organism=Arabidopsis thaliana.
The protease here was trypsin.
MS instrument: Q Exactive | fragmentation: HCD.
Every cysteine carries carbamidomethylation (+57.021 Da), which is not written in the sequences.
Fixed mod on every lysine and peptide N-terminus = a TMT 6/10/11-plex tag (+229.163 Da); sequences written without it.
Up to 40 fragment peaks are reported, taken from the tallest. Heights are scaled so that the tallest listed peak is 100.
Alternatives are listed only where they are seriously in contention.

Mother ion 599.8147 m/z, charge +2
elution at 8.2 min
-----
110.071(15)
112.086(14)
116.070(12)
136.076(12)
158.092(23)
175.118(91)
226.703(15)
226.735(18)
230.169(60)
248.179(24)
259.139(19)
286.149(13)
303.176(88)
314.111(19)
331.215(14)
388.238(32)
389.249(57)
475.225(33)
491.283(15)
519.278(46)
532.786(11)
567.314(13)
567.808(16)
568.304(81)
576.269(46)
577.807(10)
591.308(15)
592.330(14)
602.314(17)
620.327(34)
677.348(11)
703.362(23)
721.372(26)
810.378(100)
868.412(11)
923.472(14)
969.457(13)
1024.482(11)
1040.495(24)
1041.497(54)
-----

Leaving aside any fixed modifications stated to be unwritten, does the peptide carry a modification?
No reportable modification.

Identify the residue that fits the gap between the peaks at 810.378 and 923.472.
The gap amounts to 113.094; the matching residue is leucine or isoleucine (L/I) at residue mass 113.084.

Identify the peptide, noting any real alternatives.
TYNSDITR
Assignment confidence: secure

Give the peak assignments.
ion	m/z
b5	810.38
y1	175.12
intact tag	230.17
y3	389.25
y1-NH3	158.09
y2-NH3	259.14
y5	591.31
b6	923.47
b1	331.22
imm(R-NH3)	112.09
imm(Y)	136.08
b4-H2O	677.35
y7	868.41

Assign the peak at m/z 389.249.
The ion observed at m/z 389.249 is y3. It represents the last 3 residues (ITR), charge 1+.